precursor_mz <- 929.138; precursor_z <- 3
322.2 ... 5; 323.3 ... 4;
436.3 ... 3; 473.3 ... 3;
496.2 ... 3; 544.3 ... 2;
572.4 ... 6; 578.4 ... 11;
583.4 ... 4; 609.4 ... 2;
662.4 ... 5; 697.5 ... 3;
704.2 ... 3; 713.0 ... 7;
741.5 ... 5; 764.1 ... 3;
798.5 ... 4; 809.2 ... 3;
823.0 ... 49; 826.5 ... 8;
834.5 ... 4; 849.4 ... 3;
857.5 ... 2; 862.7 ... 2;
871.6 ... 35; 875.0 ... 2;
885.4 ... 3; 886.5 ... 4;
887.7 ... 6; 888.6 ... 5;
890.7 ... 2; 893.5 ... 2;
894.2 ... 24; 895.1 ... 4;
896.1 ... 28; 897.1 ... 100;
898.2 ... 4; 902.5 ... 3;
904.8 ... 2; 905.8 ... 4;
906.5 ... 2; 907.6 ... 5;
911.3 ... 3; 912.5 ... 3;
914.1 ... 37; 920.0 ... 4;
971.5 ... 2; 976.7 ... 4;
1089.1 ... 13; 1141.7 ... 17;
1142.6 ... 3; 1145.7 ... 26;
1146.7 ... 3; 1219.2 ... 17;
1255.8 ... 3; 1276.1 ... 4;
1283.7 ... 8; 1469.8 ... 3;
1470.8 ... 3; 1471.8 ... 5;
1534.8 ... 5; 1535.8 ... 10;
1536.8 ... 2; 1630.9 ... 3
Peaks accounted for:
mz,ion
473.3,b2
496.2,y4
544.3,a3
572.4,b3
578.4,b8^2
609.4,y5
662.4,b10^2
713.0,b11^2
741.5,b12^2
798.5,b5
823.0,b13^2
834.5,y7
871.6,b14^2
894.2,y16^2
976.7,b16^2
1089.1,b18^2
1141.7,y10
1142.6,y10+i
1145.7,b19^2
1219.2,b20^2
1276.1,b21^2
1630.9,y15
Likeliest peptide: (+229.16)-ENVPENSRPATGYPLPPQIFNES (confidence 98%)
Formula: C121[13C]4H190N31[15N]O40
Theoretical neutral mass: 2784.3922 Da
Species: Homo sapiens
Precursor neutral mass: 2784.392 Da
Order not shown by the fragments: E1-N2, P4-E5, N6-S7, P9-A10, L15-P16, P17-Q18, E22-S23

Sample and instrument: Biological source: Homo sapiens. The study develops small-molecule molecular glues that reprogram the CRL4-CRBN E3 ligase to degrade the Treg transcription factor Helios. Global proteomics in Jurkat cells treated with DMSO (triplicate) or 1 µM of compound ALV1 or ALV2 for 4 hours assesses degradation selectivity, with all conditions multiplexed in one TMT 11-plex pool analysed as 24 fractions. Recorded for this sample: run type: fraction series; strain: Jurkat; material: cells; health: T-cell acute lymphoblastic leukemia cell line; time: 4 hours; tmt channels: vehicle (DMSO) x3, ALV1 1 µM, ALV2 1 µM; fraction: 23. Enzyme: trypsin. The mass spectrometer used was Orbitrap Fusion Lumos, with CID as the fragmentation method. The fragment scans are low resolution (about ±0.5 m/z).